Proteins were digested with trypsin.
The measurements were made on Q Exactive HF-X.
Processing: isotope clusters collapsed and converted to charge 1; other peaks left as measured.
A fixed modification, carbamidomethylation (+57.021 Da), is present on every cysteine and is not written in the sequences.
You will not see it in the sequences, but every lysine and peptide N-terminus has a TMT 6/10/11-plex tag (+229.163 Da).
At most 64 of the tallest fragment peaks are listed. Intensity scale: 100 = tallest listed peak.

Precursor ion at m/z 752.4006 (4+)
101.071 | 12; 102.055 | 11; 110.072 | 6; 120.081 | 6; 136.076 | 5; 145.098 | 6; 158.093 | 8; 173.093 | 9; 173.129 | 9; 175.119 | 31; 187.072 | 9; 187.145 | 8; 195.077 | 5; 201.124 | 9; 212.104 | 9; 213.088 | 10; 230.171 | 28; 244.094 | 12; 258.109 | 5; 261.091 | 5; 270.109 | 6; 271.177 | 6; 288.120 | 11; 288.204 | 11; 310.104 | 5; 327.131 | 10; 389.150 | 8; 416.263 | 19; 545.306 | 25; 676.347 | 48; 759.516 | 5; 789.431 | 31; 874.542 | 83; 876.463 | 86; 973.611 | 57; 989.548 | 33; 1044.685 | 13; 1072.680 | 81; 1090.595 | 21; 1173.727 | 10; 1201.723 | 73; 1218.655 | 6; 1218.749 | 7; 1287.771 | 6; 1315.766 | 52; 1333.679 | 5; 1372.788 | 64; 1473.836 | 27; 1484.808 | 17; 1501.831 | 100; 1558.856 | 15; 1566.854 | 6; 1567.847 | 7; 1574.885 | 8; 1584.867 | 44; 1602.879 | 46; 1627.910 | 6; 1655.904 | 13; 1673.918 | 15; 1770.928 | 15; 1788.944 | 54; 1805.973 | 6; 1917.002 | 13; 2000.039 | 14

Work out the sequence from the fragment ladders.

The neutral mass of the precursor (m/z 752.4006, 4+) is 3005.573 Da.

y ladder (C-terminus first), start = water + proton (19.018):
y1 175.119: +156.101 = R
y2 288.204: +113.085 = L/I
y3 416.263: +128.059 = Q
y4 545.306: +129.043 = E
y5 676.347: +131.041 = M
y6 789.431: +113.084 = L/I
y7 876.463: +87.032 = S
y8 989.548: +113.085 = L/I
y9 1090.595: +101.047 = T
y10 1218.655: +128.060 = Q
y11 1333.679: +115.024 = D
The gap from the last y ion to the whole peptide (MH+) is 1672.90, which corresponds to unidentified residues

Series: b; read from: N-terminus; start: a proton (1.007):
b ion 759.516: +758.509 = unidentified residues
b ion 874.542: +115.026 = D
b ion 973.611: +99.069 = V
b ion 1072.680: +99.069 = V
b ion 1201.723: +129.043 = E
b ion 1315.766: +114.043 = N
b ion 1372.788: +57.022 = G
b ion 1501.831: +129.043 = E
b ion 1602.879: +101.048 = T
b ion 1673.918: +71.039 = A
b ion 1788.944: +115.026 = D
b ion 1917.002: +128.058 = Q

Sequence with mass gaps: {758.509}DVVENGETADQTLSLMEQLR. L is written for L/I.

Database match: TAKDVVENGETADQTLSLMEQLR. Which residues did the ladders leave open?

Gap 758.509 -> (+229.16)-TAK(+229.16) (758.506)
Whole peptide: calculated 3005.575 Da, measured 3005.573.

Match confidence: very strong, 99%
Peak labels:
101.071 → Q immonium
102.055 → E immonium
145.098 → internal TA-CO
158.093 → y1-NH3
173.093 → internal TA
173.129 → internal LS-CO
175.119 → y1
187.072 → internal GE
201.124 → internal LS
230.171 → whole tag
244.094 → internal EN
258.109 → internal EQ
261.091 → internal ME
270.109 → internal GET-H2O
271.177 → y2-NH3
288.120 → internal GET
288.204 → y2
389.150 → internal MEQ
416.263 → y3
545.306 → y4
676.347 → y5
759.516 → b3
789.431 → y6
874.542 → b4
876.463 → y7
973.611 → b5
989.548 → y8
1044.685 → a6
1072.680 → b6
1090.595 → y9
1173.727 → a7
1201.723 → b7
1218.655 → y10
1287.771 → a8
1315.766 → b8
1333.679 → y11
1372.788 → b9
1473.836 → a10
1484.808 → b10-NH3
1501.831 → b10
1574.885 → a11
1584.867 → b11-H2O
1602.879 → b11
1655.904 → b12-H2O
1673.918 → b12
1770.928 → b13-H2O
1788.944 → b13
1917.002 → b14
2000.039 → b15-H2O